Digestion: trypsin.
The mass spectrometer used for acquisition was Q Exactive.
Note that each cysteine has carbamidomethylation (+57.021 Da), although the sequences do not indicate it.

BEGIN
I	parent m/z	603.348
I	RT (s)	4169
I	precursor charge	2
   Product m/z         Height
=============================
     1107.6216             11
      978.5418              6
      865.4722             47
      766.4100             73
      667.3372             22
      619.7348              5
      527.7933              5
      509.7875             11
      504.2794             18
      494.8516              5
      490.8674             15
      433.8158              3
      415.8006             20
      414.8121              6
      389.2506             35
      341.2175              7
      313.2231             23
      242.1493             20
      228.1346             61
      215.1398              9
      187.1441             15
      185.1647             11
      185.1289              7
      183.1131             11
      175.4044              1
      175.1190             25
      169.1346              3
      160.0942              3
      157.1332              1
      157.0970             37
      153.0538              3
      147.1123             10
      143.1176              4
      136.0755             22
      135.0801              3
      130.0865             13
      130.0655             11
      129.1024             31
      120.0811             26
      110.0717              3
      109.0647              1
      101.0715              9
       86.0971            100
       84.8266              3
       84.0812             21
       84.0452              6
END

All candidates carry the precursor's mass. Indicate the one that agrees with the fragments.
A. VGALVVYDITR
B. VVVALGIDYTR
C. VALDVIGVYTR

VGALVVYDITR, listed as A. Matching b and y ions: 9 for A, 3 for B and 1 for C.

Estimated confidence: near certain, 99%
Ion assignments:
mz,ion
175.1190,y1
389.2506,y3
504.2794,y4
667.3372,y5
766.4100,y6
865.4722,y7
157.0970,b2
228.1346,b3
341.2175,b4
129.1024,a2
313.2231,a4
157.1332,int. AL-CO
185.1289,int. AL
187.1441,int. IT-CO
215.1398,int. IT
242.1493,int. GAL
86.0971,imm L/I
136.0755,imm Y